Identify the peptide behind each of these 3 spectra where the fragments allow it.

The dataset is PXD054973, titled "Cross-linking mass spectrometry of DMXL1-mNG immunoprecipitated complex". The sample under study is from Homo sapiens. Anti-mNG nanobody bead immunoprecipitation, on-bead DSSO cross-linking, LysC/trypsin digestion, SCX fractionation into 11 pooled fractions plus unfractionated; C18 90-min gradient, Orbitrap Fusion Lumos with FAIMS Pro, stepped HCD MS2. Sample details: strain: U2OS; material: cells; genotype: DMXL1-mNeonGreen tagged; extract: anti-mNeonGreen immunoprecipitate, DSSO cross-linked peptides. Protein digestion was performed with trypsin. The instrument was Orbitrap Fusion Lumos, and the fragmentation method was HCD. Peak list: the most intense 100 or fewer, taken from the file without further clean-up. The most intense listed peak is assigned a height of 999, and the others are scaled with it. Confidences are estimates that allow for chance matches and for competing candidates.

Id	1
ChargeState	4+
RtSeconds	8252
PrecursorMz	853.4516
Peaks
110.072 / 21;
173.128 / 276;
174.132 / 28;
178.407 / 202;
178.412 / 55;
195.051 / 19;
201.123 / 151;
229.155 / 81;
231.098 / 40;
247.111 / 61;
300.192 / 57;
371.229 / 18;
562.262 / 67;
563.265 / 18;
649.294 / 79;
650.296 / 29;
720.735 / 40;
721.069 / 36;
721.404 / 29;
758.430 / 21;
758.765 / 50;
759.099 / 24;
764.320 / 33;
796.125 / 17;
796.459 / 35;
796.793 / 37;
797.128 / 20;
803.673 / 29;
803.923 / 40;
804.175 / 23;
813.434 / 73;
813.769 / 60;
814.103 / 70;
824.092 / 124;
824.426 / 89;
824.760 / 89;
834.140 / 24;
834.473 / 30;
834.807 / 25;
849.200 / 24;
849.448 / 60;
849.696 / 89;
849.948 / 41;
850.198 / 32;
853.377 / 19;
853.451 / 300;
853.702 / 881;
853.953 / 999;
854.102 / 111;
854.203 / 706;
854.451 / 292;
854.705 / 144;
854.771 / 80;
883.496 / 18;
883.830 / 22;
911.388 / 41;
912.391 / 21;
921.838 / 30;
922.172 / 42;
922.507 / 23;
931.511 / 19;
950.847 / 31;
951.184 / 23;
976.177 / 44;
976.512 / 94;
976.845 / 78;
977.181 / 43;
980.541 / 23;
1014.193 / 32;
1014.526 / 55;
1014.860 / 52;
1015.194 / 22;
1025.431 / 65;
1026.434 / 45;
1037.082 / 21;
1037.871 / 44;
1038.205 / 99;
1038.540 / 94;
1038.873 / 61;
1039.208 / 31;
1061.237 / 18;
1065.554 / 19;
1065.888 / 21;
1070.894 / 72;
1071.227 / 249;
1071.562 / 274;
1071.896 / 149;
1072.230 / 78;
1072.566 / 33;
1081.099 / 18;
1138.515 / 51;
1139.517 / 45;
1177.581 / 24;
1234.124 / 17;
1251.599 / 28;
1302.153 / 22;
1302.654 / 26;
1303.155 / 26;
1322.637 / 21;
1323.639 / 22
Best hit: TVVANPLLHLSNLTHDILHAIINFDSPPHPD
Probability correct: 0.99
Molecular formula: C155H240N42O45; Backbone bonds with an ion: 14 of 30; Observed mass: 3409.777 Da; Cleavage: one end was not made by the enzyme; Residues whose order the peaks leave open: T1-V2, P6-L8, H9-H19, P27-H29, P30-D31
Marked peaks: [(110.072, "Imm-H"), (173.128, "a2"), (174.132, "a2 13C"), (201.123, "b2"), (231.098, "y2"), (300.192, "b3"), (371.229, "b4"), (562.262, "y5"), (563.265, "y5 13C"), (649.294, "y6"), (650.296, "y6 13C"), (720.735, "b20(3+)"), (721.069, "b20(3+) 13C"), (721.404, "b20(3+) 13C2"), (758.430, "b21(3+)"), (758.765, "b21(3+) 13C"), (759.099, "b21(3+) 13C2"), (764.320, "y7"), (796.125, "b22(3+)"), (796.459, "b22(3+) 13C"), (796.793, "b22(3+) 13C2"), (797.128, "b22(3+) 13C3"), (834.140, "b23(3+)"), (834.473, "b23(3+) 13C"), (834.807, "b23(3+) 13C2"), (849.200, "parent-NH3(4+)"), (849.448, "parent-NH3(4+) 13C"), (849.696, "parent-NH3(4+) 13C2"), (849.948, "parent-NH3(4+) 13C3"), (853.451, "parent(4+)"), (853.702, "parent(4+) 13C"), (853.953, "parent(4+) 13C2"), (854.203, "parent(4+) 13C3"), (911.388, "y8"), (912.391, "y8 13C"), (976.177, "y26(3+)"), (976.512, "y26(3+) 13C"), (976.845, "y26(3+) 13C2"), (977.181, "y26(3+) 13C3"), (1014.193, "y27(3+)"), (1014.526, "y27(3+) 13C"), (1014.860, "y27(3+) 13C2"), (1015.194, "y27(3+) 13C3"), (1025.431, "y9"), (1026.434, "y9 13C"), (1037.871, "y28(3+)"), (1038.205, "y28(3+) 13C"), (1038.540, "y28(3+) 13C2"), (1038.873, "y28(3+) 13C3"), (1070.894, "y29(3+)"), (1071.227, "y29(3+) 13C"), (1071.562, "y29(3+) 13C2"), (1071.896, "y29(3+) 13C3"), (1138.515, "y10"), (1139.517, "y10 13C"), (1251.599, "y11"), (1302.153, "y23(2+)"), (1302.654, "y23(2+) 13C"), (1303.155, "y23(2+) 13C2"), (1322.637, "y12"), (1323.639, "y12 13C")]

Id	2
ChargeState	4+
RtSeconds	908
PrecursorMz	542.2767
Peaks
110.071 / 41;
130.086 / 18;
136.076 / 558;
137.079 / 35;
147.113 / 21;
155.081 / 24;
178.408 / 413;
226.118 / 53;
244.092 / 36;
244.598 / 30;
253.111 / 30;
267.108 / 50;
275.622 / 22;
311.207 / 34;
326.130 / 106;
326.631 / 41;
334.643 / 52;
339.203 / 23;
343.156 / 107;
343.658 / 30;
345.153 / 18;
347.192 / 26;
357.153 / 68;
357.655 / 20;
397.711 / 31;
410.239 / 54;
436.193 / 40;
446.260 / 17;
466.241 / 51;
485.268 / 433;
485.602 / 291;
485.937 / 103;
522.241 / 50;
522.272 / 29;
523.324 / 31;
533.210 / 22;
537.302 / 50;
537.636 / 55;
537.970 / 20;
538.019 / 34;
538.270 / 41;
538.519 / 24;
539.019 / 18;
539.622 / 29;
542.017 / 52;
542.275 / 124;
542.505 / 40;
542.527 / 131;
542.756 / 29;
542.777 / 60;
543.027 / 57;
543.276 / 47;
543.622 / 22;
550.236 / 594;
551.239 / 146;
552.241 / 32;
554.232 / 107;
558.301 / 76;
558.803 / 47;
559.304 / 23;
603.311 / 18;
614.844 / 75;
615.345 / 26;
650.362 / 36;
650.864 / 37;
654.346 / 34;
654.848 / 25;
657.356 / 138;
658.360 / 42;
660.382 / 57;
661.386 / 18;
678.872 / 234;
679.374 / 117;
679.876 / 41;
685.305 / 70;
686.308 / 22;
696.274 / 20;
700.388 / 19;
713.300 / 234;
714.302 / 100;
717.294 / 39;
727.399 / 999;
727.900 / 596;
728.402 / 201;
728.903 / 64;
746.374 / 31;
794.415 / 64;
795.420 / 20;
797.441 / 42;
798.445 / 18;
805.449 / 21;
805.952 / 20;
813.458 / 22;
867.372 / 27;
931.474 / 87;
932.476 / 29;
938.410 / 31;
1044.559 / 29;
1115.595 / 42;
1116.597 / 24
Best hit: none found
Observed mass: 2165.078 Da

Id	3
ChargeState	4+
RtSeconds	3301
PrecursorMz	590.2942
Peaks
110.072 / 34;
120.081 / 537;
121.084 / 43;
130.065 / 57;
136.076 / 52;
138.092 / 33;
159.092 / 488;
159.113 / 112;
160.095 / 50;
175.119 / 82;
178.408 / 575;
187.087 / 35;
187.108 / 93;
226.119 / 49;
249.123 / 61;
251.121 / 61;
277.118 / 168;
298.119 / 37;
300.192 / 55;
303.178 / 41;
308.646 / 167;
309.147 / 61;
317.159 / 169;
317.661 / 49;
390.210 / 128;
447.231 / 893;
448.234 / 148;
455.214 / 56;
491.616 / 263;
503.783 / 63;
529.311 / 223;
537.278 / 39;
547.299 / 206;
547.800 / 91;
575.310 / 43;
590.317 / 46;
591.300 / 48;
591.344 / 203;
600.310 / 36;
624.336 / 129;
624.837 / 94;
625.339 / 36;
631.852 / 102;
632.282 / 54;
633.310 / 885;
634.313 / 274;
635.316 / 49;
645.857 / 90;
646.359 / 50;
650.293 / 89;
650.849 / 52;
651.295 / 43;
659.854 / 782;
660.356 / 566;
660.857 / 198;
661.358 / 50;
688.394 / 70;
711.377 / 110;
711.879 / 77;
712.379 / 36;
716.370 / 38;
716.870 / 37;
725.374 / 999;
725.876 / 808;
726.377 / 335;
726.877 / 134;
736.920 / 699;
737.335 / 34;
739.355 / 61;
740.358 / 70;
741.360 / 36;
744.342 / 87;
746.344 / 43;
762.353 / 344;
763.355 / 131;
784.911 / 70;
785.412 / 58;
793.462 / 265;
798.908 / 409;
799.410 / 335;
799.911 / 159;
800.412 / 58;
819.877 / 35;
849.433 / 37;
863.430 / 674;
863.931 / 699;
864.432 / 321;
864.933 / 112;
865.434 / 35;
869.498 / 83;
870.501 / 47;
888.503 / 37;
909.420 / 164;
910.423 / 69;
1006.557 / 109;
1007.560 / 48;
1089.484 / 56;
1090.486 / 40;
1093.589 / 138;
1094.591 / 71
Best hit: FRPAGGAVLHSPGAMFEWGSQR
Probability correct: 0.99
Molecular formula: C106H156N32O28S; Backbone bonds with an ion: 12 of 21; Observed mass: 2357.148 Da; Cleavage: one end was not made by the enzyme; Residues whose order the peaks leave open: F1-L9, P12-G13
Marked peaks: [(110.072, "Imm-H"), (120.081, "Imm-F"), (121.084, "Imm-F 13C"), (159.092, "Imm-W"), (160.095, "Imm-W 13C"), (175.119, "y1"), (226.119, "internal PAG"), (249.123, "internal FE-CO"), (277.118, "internal FE"), (303.178, "y2"), (308.646, "y5-NH3(2+)"), (309.147, "y5-NH3(2+) 13C"), (317.159, "y5(2+)"), (317.661, "y5(2+) 13C"), (390.210, "y3"), (447.231, "y4"), (448.234, "y4 13C"), (455.214, "y7(2+)"), (503.783, "b10(2+)"), (547.299, "b11(2+)"), (547.800, "b11(2+) 13C"), (624.336, "b13(2+)"), (624.837, "b13(2+) 13C"), (625.339, "b13(2+) 13C2"), (633.310, "y5"), (634.313, "y5 13C"), (635.316, "y5 13C2"), (650.849, "b14-H2O(2+)"), (659.854, "b14(2+)"), (660.356, "b14(2+) 13C"), (660.857, "b14(2+) 13C2"), (661.358, "b14(2+) 13C3"), (716.370, "b15-H2O(2+)"), (716.870, "b15-H2O(2+) 13C"), (725.374, "b15(2+)"), (725.876, "b15(2+) 13C"), (726.377, "b15(2+) 13C2"), (726.877, "b15(2+) 13C3"), (744.342, "y6-H2O"), (762.353, "y6"), (763.355, "y6 13C"), (798.908, "b16(2+)"), (799.410, "b16(2+) 13C"), (799.911, "b16(2+) 13C2"), (800.412, "b16(2+) 13C3"), (863.430, "b17(2+)"), (863.931, "b17(2+) 13C"), (864.432, "b17(2+) 13C2"), (864.933, "b17(2+) 13C3"), (869.498, "b9"), (870.501, "b9 13C"), (909.420, "y7"), (910.423, "y7 13C"), (1006.557, "b10"), (1007.560, "b10 13C"), (1093.589, "b11"), (1094.591, "b11 13C")]